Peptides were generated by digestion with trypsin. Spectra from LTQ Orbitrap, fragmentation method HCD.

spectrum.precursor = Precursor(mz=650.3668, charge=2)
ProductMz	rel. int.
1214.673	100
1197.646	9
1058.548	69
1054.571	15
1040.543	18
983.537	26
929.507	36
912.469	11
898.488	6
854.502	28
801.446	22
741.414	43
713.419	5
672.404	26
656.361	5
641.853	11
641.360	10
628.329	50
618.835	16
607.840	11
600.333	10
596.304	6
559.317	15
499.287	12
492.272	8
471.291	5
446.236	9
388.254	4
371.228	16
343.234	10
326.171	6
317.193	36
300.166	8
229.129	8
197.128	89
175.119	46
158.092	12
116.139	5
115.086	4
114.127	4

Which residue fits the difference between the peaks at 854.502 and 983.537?
A residue mass of 129.043, that of glutamate (E), matches the observed gap of 129.035.

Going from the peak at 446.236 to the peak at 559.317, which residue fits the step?
That is a gap of 113.081, so it matches leucine or isoleucine (L/I) (residue mass 113.084).

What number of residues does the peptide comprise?
11 residues long.

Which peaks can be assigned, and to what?
175.12 [y1], 317.19 [y3], 446.24 [y4], 559.32 [y5], 672.40 [y6], 801.45 [y7], 929.51 [y8], 1058.55 [y9], 1214.67 [y10], 607.84 [y10^2], 371.23 [b3], 499.29 [b4], 628.33 [b5], 741.41 [b6], 854.50 [b7], 983.54 [b8], 492.27 [b8^2], 1054.57 [b9], 158.09 [y1-NH3], 229.13 [y2-NH3], 300.17 [y3-NH3], 1040.54 [y9-H2O], 1197.65 [y10-NH3], 343.23 [a3], 471.29 [a4], 600.33 [a5], 713.42 [a6], 641.36 [p-H2O^2], 641.85 [p-NH3^2]

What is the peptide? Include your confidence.
[+28.0313]-GK[+28.0313]EQELLEAAR 0.90

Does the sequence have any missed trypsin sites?
No missed cleavages.

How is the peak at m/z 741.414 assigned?
The ion b6 accounts for m/z 741.414: the first 6 residues (GKEQEL), charge 1+.